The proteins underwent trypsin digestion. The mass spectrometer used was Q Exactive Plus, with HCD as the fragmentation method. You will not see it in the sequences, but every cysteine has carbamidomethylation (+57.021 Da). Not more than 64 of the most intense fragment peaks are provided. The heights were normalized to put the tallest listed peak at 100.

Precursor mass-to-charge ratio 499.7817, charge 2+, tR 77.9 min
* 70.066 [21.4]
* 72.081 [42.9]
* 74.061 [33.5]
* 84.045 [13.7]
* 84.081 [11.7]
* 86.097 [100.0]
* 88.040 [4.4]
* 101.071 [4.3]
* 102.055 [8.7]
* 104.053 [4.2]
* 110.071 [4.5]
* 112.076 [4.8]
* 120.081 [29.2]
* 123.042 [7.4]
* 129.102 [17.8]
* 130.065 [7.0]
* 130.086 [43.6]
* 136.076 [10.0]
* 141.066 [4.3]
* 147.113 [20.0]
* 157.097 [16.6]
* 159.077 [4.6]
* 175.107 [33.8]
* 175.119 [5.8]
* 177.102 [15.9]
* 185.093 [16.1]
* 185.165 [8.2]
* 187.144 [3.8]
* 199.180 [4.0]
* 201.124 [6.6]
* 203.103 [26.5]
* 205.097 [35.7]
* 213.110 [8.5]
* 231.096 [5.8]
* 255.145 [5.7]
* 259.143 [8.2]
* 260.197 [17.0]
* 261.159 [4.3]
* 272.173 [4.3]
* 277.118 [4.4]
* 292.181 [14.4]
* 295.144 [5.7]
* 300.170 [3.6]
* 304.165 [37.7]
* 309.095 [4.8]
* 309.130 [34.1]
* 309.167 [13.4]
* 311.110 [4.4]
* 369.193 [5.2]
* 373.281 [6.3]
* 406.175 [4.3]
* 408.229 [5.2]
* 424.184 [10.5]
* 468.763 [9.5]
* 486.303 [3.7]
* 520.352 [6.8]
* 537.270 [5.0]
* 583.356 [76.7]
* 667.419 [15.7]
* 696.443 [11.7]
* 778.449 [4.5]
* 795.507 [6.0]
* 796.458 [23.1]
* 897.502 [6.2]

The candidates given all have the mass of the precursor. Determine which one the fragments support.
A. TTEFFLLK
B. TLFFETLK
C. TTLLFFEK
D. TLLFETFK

The answer is A. The b and y ions that match come to 8 for A, 3 for B, 4 for C and 2 for D.

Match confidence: 99%
Fragment assignments: a1 74.061, imm. E-18 84.045, imm. K-17 84.081, imm. L/I 86.097, imm. E 102.055, imm. F 120.081, y1-18 129.102, y1-17 130.086, y1 147.113, a2 175.107, b2-18 185.093, b2 203.103, int TE 231.096, y2 260.197, int FL 261.159, int EF 277.118, int FF 295.144, y3 373.281, int EFF-18 406.175, int FFL 408.229, int EFF 424.184, y4 520.352, int EFFL 537.270, y5 667.419, y6-18 778.449, y6 796.458, y7 897.502
Probably co-isolated: GFVIPTLPR (2+, m/z 500.30): y1 175.119, b2 205.097, y2 272.173, b3 304.165, y4 486.303, y5 583.356, y6 696.443, y7 795.507